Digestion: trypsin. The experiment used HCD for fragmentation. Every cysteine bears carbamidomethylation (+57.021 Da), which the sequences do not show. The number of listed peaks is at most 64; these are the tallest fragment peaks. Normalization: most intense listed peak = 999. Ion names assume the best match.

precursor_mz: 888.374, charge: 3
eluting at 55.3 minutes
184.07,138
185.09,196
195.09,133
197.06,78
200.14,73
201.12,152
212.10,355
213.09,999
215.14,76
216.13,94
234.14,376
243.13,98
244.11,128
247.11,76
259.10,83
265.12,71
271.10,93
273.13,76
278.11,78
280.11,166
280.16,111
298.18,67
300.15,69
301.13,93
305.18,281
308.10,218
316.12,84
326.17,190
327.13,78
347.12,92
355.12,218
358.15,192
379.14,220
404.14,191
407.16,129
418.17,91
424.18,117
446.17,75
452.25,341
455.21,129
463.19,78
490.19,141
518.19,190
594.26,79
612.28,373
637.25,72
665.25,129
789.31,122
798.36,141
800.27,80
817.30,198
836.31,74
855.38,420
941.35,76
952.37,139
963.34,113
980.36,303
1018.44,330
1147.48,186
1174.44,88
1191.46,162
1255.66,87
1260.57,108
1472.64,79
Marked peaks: 234.14 is y2; 305.18 is y3; 452.25 is y4; 612.28 is y5; 798.36 is y6; 855.38 is y7; 1018.44 is y8; 1147.48 is y9; 1260.57 is y10; 1472.64 is y12; 316.12 is b4; 463.19 is b5; 817.30 is b8; 980.36 is b9; 1191.46 is b11; 216.13 is y2-H2O; 184.07 is b3-H2O; 446.17 is b5-NH3; 963.34 is b9-NH3; 1174.44 is b11-NH3; 789.31 is a8; 952.37 is a9; 185.09 is internal PD-CO; 195.09 is internal GH; 212.10 is internal PN; 213.09 is internal PD; 215.14 is internal IE-CO; 243.13 is internal IE; 244.11 is internal GW; 259.10 is internal SGN; 273.13 is internal HY-CO; 280.11 is internal FC-CO; 301.13 is internal HY; 308.10 is internal FC; 326.17 is internal PDI; 327.13 is internal NPD; 347.12 is internal WC; 355.12 is internal CGH; 358.15 is internal GHY; 379.14 is internal CFA; 404.14 is internal GWC; 424.18 is internal PNPD; 455.21 is internal PDIE
Possible sequences:
1) GSGNFCGHYPNPDIEYGWCFASK - very high, 99%
Modified residues: only the fixed ones; Formula: C119H159N31O36S2; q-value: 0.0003; Residues whose order the peaks leave open: G1-N4, C6-H8, P10-N11, P12-D13, S22-K23